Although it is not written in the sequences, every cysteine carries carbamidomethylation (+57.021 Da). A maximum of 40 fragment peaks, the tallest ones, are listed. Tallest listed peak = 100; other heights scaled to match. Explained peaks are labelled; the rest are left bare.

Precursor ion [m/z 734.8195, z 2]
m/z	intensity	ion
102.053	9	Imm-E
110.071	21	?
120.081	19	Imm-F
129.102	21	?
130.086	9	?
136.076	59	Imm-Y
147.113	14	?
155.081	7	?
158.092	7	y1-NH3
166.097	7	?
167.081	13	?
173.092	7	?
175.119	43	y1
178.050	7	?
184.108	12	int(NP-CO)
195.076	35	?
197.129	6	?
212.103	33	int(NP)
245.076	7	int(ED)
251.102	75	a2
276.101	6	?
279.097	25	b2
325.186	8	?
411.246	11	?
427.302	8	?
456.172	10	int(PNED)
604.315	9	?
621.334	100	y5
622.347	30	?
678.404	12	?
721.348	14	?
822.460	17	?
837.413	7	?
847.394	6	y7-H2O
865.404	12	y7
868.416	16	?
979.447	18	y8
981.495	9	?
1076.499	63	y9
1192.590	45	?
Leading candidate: DYNPNEDPTTFR
Estimated probability: 0.99
Molecular formula: C63H89N17O24
Calculated monoisotopic mass: 1467.6266 Da
Mass error: -1.5 ppm
Intensity explained: 60%
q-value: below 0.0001
Protein: Phosphatidylinositol transfer protein (A0A5K4FAB3)
Position in protein: 165-176
Precursor neutral mass: 1467.624 Da

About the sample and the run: This sample is of Schistosoma mansoni origin. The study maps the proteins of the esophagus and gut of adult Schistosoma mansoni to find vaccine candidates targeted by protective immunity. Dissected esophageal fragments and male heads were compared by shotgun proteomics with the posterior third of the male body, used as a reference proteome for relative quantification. The sample: material: male head; time: adult, 45 days after mouse infection; sex: male. The enzyme used for digestion was trypsin.